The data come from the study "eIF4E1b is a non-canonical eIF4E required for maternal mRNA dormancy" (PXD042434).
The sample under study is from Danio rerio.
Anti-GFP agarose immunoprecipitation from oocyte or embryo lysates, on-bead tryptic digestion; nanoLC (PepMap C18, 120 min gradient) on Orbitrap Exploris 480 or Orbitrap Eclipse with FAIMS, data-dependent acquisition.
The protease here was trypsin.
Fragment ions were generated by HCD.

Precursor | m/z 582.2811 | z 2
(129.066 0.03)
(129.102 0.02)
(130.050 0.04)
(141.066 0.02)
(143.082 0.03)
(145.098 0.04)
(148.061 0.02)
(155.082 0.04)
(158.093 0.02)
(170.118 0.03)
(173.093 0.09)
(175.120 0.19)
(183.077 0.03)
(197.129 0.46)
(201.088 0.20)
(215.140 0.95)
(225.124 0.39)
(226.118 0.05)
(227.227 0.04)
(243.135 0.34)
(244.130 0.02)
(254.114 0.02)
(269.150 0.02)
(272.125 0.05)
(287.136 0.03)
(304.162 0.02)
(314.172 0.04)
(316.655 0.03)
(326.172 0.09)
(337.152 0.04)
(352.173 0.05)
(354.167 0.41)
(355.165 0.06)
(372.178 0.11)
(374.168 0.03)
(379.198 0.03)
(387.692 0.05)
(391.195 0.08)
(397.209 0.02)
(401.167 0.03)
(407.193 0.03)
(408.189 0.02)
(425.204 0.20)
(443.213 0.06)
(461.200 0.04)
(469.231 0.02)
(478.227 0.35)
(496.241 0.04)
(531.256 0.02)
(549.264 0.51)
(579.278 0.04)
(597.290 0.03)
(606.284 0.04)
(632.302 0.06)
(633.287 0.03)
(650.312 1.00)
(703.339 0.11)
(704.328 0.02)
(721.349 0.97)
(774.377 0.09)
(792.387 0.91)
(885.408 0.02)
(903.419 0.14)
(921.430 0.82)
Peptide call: ELEAATASSER 99%
PTMs: none
Explained intensity: 89%
Bond coverage: 9 of 10
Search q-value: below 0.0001
Protein: Eukaryotic translation initiation factor 4 gamma 3 isoform X1 (eif4g3b, A0AC58IL91)
Residues the ladder does not order: E1-L2
Peak identities: 143.082 -> internal AA | 145.098 -> internal AT-CO | 155.082 -> internal AT-H2O | 158.093 -> y1-NH3 | 173.093 -> internal AT | 175.120 -> y1 | 183.077 -> internal EA-H2O | 201.088 -> internal EA | 215.140 -> a2 | 225.124 -> b2-H2O | 226.118 -> internal AAT-H2O | 243.135 -> b2 | 244.130 -> internal AAT | 254.114 -> internal EAA-H2O | 272.125 -> internal EAA | 287.136 -> y2-NH3 | 304.162 -> y2 | 314.172 -> internal LEA | 316.655 -> y6-H2O^2+ | 352.173 -> y7-H2O^2+ | 354.167 -> b3-H2O | 372.178 -> b3 | 374.168 -> y3-NH3 | 387.692 -> y8-H2O^2+ | 391.195 -> y3 | 425.204 -> b4-H2O | 443.213 -> b4 | 461.200 -> y4-NH3 | 478.227 -> y4 | 496.241 -> b5-H2O | 531.256 -> y5-H2O | 549.264 -> y5 | 597.290 -> b6-H2O | 632.302 -> y6-H2O | 633.287 -> y6-NH3 | 650.312 -> y6 | 703.339 -> y7-H2O | 704.328 -> y7-NH3 | 721.349 -> y7 | 774.377 -> y8-H2O | 792.387 -> y8 | 903.419 -> y9-H2O | 921.430 -> y9